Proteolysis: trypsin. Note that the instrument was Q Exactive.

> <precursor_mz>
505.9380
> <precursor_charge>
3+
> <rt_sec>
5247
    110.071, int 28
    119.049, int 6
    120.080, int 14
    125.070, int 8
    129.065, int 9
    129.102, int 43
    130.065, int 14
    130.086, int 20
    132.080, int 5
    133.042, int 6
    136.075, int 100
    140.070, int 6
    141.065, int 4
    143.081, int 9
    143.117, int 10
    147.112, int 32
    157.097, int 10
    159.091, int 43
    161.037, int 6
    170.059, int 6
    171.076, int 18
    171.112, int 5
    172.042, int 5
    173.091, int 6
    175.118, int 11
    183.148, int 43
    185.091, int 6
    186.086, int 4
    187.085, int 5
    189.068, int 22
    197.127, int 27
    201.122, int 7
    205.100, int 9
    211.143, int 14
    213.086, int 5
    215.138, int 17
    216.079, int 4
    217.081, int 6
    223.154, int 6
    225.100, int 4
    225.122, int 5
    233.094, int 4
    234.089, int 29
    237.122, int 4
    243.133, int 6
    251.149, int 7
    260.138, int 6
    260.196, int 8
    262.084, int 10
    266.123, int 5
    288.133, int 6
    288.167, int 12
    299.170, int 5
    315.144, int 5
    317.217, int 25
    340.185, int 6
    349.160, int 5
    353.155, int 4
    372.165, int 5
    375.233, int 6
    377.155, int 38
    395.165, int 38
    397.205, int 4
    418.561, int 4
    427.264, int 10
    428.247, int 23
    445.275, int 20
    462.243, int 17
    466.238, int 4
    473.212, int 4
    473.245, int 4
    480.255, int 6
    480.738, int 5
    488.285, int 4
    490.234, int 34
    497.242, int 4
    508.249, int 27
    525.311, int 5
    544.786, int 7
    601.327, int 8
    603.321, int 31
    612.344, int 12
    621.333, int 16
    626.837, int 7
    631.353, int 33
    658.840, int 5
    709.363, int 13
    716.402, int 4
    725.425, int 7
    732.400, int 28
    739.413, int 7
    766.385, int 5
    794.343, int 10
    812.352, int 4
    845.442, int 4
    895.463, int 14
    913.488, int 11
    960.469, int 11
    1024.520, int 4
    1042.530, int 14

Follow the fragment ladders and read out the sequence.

Taking the precursor at m/z 505.9380 with its charge of 3+, we get a neutral mass of 1514.792 Da.

y series (read from the C-terminus; start 19.018, water plus a proton):
y1 147.112: +128.094 = K
y2 260.196: +113.084 = L/I
y3 317.217: +57.021 = G
y4 445.275: +128.058 = Q
y5 631.353: +186.078 = W
y6 732.400: +101.047 = T
y7 895.463: +163.063 = Y
Final y -> MH+: 620.34 = residues not identified by this step

b ladder from the N-terminus, baseline proton = 1.007:
b 395.165: +394.158 = residues not identified by this step
b 508.249: +113.084 = L/I
b 621.333: +113.084 = L/I

The steps fix <gap 394.158>LLYTWQGLK, where a mass stands for residues that they leave open. Read L as L or I.

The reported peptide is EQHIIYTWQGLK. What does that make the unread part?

- EQH: calculated 394.160, observed 394.158
Peptide mass: 1514.788 Da (calculated).

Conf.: near certain
Annotated peaks: Imm-H 110.071; y1-H2O 129.102; y1-NH3 130.086; Imm-Y 136.075; internal GL-CO 143.117; y1 147.112; Imm-W 159.091; internal GL 171.112; internal QG 186.086; internal HI-CO 223.154; internal HI 251.149; internal TW-CO 260.138; y2 260.196; internal QH 266.123; internal TW 288.133; internal QGL 299.170; internal WQ 315.144; y3 317.217; internal WQG 372.165; b3-H2O 377.155; b3 395.165; y4-H2O 427.264; y4-NH3 428.247; y4 445.275; internal TWQG 473.212; a4 480.255; b4-H2O 490.234; b4 508.249; b5-H2O 603.321; b5 621.333; y5 631.353; y6 732.400; b6-H2O 766.385; y7 895.463
Further peaks fit a co-eluting peptide: C[Carbamidomethyl]TPIEGMLSHQLK (3+), giving b2 262.084; y4 525.311; y5 612.344; y6 725.425; y8 913.488; y9 1042.530